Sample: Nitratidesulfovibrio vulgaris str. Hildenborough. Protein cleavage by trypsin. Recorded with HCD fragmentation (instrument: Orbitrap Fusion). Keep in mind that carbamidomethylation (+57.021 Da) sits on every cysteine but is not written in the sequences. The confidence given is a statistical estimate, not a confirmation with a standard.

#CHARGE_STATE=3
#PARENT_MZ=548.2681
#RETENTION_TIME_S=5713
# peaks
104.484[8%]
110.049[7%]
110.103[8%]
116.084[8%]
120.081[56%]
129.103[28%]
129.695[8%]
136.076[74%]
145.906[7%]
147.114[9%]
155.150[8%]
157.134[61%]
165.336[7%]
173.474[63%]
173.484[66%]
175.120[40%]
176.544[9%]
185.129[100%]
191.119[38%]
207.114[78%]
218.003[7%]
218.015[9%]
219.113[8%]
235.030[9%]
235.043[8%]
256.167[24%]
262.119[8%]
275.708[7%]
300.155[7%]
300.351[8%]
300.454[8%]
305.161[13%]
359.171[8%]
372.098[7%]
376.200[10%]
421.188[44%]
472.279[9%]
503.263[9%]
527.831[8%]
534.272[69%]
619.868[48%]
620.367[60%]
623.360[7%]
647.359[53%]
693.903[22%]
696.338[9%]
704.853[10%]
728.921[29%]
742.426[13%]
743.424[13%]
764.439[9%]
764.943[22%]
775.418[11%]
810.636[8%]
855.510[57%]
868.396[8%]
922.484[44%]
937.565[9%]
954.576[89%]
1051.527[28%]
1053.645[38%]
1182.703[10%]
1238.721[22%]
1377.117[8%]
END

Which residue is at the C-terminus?
Arginine (R)

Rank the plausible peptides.
AYDNKEFQIIMDR
Est. probability: 99%

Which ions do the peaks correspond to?
207.114 = a2; 136.076 = Imm-Y; 534.272 = y4; 120.081 = Imm-F; 647.359 = y5; 421.188 = y3; 922.484 = y7; 175.120 = y1; 1051.527 = y8; 775.418 = y6; 704.853 = y11++; 696.338 = y11-NH3++; 868.396 = b7
Probably mixed in: IAAFGGAVVLNRPLDK, charge 3, m/z 547.65; its peaks: 147.114 = y1; 185.129 = b2; 256.167 = b3; 472.279 = y4; 742.426 = y6; 855.510 = y7; 954.576 = y8; 1053.645 = y9; 1238.721 = y12